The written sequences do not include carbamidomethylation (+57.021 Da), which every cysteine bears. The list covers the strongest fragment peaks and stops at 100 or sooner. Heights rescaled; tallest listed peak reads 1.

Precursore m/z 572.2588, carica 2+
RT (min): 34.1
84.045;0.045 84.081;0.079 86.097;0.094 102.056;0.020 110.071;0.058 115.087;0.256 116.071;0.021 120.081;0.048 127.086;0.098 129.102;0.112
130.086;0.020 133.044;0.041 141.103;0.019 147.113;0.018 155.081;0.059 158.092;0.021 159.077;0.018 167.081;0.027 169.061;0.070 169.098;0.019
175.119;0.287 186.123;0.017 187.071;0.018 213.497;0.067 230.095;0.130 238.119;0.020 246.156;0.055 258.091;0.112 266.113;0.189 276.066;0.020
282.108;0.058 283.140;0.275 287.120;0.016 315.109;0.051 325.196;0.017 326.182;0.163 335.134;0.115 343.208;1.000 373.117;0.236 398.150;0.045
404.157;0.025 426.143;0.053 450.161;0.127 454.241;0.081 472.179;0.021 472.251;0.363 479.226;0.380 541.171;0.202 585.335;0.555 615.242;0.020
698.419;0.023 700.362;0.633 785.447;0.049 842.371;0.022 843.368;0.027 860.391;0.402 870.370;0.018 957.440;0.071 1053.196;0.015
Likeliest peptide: EGPCDLEPAR
Confidence: 99%
Monoisotopic mass: 1142.5026 Da
Backbone bonds with an ion: 8 of 9
Source protein: Salivary lipocalin (DPMN_165829, A0A9D4IX11)
Organism: Dreissena polymorpha
Measured neutral mass: 1142.503 Da
Specificity: one end was not made by the enzyme
Fragment assignments: 84.045 imm. E-18, 86.097 imm. L/I, 102.056 a1, 127.086 int GP-28, 133.044 imm. C(cam), 141.103 int PA-28, 155.081 int GP, 158.092 y1-17, 159.077 a2, 169.061 b2-18, 169.098 int PA, 175.119 y1, 187.071 b2, 230.095 int PC-28, 246.156 y2, 258.091 int PC, 266.113 b3-18, 276.066 int CD, 315.109 int GPC, 325.196 y3-18, 326.182 y3-17, 343.208 y3, 373.117 int PCD, 426.143 b4-18, 454.241 y4-18, 472.251 y4, 479.226 y8^2+, 541.171 b5-18, 585.335 y5, 615.242 int PCDLE, 700.362 y6, 843.368 y7-17, 860.391 y7, 957.440 y8

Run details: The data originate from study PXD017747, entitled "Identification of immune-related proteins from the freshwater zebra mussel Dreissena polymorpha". Species of origin: Dreissena polymorpha. Peptides were produced with trypsin as the protease. Acquisition was done on Q Exactive HF.